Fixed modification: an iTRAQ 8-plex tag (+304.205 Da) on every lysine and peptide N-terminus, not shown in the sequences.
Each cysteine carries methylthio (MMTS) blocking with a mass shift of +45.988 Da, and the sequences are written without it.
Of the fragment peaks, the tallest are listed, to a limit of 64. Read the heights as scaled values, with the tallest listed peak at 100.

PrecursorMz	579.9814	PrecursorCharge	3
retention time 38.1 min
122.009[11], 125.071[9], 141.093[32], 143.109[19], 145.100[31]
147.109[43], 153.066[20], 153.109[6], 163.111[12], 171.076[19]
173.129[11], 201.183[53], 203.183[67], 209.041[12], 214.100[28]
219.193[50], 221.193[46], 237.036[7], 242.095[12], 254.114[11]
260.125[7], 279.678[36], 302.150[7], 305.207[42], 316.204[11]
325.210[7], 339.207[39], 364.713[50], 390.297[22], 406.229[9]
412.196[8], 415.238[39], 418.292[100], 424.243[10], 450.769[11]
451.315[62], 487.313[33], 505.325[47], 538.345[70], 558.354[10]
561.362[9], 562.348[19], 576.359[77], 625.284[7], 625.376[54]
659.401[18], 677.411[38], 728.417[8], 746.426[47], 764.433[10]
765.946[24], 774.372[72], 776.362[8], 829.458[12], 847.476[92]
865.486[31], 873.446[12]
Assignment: ISATSTVCSSK
Estimated probability: 99%
Modified residues: only the fixed ones
Formula: C58[13C]14H128N18[15N]2O24S2
Precursor error: -2.2 ppm
Matched intensity: 52%
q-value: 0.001
Observed mass: 1736.922 Da
Residues the ladder does not order: none
Annotation: 451.32: y1, 538.35: y2, 625.38: y3, 774.37: y4, 873.45: y5, 418.29: b1, 505.33: b2, 576.36: b3, 677.41: b4, 764.43: b5, 865.49: b6, 487.31: b2-H2O, 558.35: b3-H2O, 659.40: b4-H2O, 746.43: b5-H2O, 847.48: b6-H2O, 390.30: a1, 209.04: int. CS-CO, 237.04: int. CS, 305.21: intact tag

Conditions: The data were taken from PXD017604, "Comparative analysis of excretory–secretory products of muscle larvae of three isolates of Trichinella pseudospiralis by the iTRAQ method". Sample: Trichinella pseudospiralis. Excretory-secretory products of muscle larvae from three geographic isolates of Trichinella pseudospiralis (Russia, USA, Australia) were compared by iTRAQ-based quantitative proteomics. Each isolate was labelled with two iTRAQ channels, and all six were pooled, so every run holds all isolates. Sample details: material: excretory-secretory products of muscle larvae; time: muscle larva stage; isolates mixed: USA, Australia, Russia (2 channels each). Digest: trypsin. Instrument | Q Exactive.